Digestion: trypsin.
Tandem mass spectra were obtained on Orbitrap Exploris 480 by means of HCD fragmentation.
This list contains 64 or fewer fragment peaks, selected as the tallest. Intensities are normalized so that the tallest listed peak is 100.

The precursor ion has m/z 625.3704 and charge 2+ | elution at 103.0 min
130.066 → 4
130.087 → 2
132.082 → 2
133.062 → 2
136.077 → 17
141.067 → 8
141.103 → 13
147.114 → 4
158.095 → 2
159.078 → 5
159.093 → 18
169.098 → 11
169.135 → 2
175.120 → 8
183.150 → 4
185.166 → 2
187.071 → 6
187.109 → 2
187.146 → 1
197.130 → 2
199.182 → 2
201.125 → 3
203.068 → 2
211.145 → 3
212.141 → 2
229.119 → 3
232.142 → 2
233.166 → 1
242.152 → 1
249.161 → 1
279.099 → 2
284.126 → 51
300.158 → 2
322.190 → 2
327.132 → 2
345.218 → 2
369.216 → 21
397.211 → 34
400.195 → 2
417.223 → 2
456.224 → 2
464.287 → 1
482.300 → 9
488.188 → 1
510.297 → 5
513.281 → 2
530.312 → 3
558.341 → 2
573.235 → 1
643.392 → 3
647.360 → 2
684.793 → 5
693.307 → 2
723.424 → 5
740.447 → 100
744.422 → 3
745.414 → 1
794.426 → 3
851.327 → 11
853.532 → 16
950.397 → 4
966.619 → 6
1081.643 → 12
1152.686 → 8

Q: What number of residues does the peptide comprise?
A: It has 11 residues.

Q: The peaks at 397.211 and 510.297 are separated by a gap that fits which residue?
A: Peak-to-peak difference 113.086; matches leucine or isoleucine (L/I), residue mass 113.084.

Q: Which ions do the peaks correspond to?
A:
m/z 175.12: y1 +R
m/z 417.22: y3 +NQ
m/z 530.31: y4 +L
m/z 643.39: y5 +I
m/z 740.45: y6 +P
m/z 853.53: y7 +L
m/z 966.62: y8 +L
m/z 1081.64: y9 +D
m/z 1152.69: y10 +A
m/z 169.10: b2 +PA
m/z 284.13: b3 +D
m/z 397.21: b4 +L
m/z 510.30: b5 +L
m/z 158.10: y1-NH3
m/z 400.20: y3-NH3
m/z 513.28: y4-NH3
m/z 723.42: y6-NH3
m/z 141.10: a2
m/z 369.22: a4
m/z 482.30: a5
m/z 159.08: internal AD-CO
m/z 183.15: internal LP-CO
m/z 187.07: internal AD
m/z 201.13: internal DL-CO
m/z 211.15: internal LP
m/z 229.12: internal DL
m/z 300.16: internal ADL

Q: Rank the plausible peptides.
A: PADLLPILNQR
Confidence: 99%
Other candidates: none

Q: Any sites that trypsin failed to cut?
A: Zero missed sites.